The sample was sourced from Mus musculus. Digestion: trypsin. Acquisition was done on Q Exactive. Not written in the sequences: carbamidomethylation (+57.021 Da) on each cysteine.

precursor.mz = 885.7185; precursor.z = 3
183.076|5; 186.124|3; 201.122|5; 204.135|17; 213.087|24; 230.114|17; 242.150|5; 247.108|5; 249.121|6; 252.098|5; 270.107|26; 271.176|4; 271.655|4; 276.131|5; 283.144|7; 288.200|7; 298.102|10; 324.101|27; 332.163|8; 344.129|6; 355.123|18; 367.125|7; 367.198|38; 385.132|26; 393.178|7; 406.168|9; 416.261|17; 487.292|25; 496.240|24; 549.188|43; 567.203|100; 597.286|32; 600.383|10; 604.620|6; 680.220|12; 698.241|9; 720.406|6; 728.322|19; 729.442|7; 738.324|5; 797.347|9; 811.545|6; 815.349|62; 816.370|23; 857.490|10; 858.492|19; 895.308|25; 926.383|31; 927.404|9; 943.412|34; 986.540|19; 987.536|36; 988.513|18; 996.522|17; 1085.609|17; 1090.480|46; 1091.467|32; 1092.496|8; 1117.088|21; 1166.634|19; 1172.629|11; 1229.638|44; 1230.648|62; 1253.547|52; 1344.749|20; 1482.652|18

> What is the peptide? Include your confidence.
{"(-17.03)-QADGPDMQSLFTQYFQSMTEYGK": "99%"}

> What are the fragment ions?
567.203 (b6); 815.349 (y7); 1253.547 (y10); 1090.480 (y9); 549.188 (b6-18); 367.198 (y3); 943.412 (y8); 597.286 (y5); 926.383 (y8-17); 385.132 (int DGPD); 270.107 (a3); 213.087 (int PD); 496.240 (y4); 728.322 (y6); 355.123 (b4); 1482.652 (y12); 204.135 (y2); 230.114 (int TQ); 298.102 (b3); 797.347 (y7-18); 698.241 (b7); 393.178 (int TQY); 344.129 (int PDM); 249.121 (int FT); 276.131 (int FQ); 201.122 (int SL); 183.076 (b2); 186.124 (y2-18)

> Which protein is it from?
Apolipoprotein A-II (Apoa2, A7YL62), residues 24 to 46.

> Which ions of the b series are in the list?
b2, b3, b4, b6 and b7.

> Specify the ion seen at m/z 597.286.
m/z 597.286: y5, the last 5 residues (TEYGK), charge 1+.

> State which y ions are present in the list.
y2, y3, y4, y5, y6, y7, y8, y9, y10 and y12.